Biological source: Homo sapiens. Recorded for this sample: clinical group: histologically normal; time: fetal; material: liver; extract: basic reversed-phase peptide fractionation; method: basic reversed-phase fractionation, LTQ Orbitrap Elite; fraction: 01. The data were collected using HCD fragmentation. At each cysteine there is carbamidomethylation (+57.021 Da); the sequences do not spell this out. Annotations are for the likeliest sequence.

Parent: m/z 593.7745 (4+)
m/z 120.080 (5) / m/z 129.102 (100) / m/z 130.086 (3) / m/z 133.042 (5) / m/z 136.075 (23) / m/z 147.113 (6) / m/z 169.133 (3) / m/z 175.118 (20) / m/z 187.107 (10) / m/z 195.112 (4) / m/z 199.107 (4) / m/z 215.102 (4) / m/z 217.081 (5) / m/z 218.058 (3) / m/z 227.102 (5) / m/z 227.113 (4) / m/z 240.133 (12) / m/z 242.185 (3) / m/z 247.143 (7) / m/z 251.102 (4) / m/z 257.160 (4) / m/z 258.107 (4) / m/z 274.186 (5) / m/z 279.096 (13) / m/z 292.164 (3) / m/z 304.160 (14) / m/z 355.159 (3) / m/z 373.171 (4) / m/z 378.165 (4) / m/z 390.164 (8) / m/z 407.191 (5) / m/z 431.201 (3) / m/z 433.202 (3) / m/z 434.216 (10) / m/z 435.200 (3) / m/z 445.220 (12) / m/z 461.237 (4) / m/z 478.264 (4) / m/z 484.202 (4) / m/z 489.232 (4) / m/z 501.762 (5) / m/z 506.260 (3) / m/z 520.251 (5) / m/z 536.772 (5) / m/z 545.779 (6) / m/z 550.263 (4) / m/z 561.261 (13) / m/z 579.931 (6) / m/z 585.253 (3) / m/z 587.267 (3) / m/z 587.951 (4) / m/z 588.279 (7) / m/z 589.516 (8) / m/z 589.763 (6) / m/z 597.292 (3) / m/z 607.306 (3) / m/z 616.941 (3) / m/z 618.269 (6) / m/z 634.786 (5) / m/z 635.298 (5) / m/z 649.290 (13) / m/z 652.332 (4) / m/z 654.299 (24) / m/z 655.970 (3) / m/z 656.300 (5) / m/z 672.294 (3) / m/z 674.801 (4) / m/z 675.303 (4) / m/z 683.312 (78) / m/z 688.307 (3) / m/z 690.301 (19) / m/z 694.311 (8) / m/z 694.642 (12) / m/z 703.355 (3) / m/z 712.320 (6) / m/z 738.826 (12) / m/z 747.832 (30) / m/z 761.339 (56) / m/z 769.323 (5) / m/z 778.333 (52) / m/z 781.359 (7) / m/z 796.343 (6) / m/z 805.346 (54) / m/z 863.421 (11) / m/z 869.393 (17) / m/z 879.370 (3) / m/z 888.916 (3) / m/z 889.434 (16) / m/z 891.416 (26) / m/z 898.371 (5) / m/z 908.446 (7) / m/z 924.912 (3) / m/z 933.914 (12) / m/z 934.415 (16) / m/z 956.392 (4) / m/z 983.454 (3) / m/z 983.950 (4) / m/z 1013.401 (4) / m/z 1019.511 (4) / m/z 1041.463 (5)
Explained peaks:
- 175.12: y1+
- 274.19: y2+
- 434.22: y3+
- 654.30: y5+
- 769.32: y6+
- 898.37: y7+
- 1013.40: y8+
- 585.25: y9++
- 634.79: y10++
- 683.31: y11++
- 747.83: y12++
- 805.35: y13++
- 869.39: y14++
- 579.93: y14+++
- 933.91: y15++
- 983.45: y16++
- 655.97: y16+++
- 694.31: y17+++
- 292.16: b2+
- 407.19: b3+
- 506.26: b4+
- 635.30: b5+
- 257.16: y2-NH3+
- 674.80: y11-NH3++
- 738.83: y12-H2O++
- 796.34: y13-H2O++
- 924.91: y15-H2O++
- 390.16: b3-NH3+
- 489.23: b4-NH3+
- 618.27: b5-NH3+
- 431.20: b7-NH3++
- 478.26: a4+
- 607.31: a5+
- 589.52: parent-NH3++++
- 355.16: int(EKD-H2O)
- 373.17: int(EKD)
- 378.17: int(YDV)
- 597.29: int(PVRDE)
- 712.32: int(PVRDEN[+0.9840])
- 133.04: C(cam) immonium
- 136.08: Y immonium
- 589.76: parent-NH3++++ isotope
- 656.30: y16+++ isotope
- 675.30: y11-NH3++ isotope
- 694.64: y17+++ isotope
- 934.42: y15++ isotope
- 983.95: y16++ isotope
Candidates:
  KYDVEKDEPVRDEN[+0.9840]GYCVR, 0.99
Formula: C100H154N28O37S; Precursor mass error: -2.6 ppm; Explained intensity: 47%; Protein match: Long-chain fatty acid transport protein 2 (SLC27A2, O14975); Residues: 398-416; Measured neutral mass: 2371.069 Da